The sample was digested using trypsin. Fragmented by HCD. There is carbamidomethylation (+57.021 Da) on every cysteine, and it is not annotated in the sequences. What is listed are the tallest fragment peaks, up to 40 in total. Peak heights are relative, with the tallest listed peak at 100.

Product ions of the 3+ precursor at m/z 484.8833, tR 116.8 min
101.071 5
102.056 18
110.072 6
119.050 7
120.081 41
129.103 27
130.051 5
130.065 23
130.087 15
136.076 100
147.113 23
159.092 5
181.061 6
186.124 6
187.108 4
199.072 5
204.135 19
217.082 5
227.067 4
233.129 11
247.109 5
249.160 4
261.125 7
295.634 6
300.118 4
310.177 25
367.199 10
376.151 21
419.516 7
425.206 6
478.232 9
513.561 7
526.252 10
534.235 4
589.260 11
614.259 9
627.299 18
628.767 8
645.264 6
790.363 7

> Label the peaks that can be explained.
147.11 (y(1)); 310.18 (y(2)); 425.21 (y(3)); 526.25 (y(4)); 627.30 (y(5)); 790.36 (y(6)); 261.13 (b(2)); 376.15 (b(3)); 129.10 (y(1)-H2O); 130.09 (y(1)-NH3); 645.26 (b(5)-H2O); 233.13 (a(2)); 199.07 (internal TD-H2O); 217.08 (internal TD); 136.08 (Imm-Y); 159.09 (Imm-W)

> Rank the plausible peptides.
PYDWTYTTDYK, 99%

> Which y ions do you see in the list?
y1, y2, y3, y4, y5 and y6.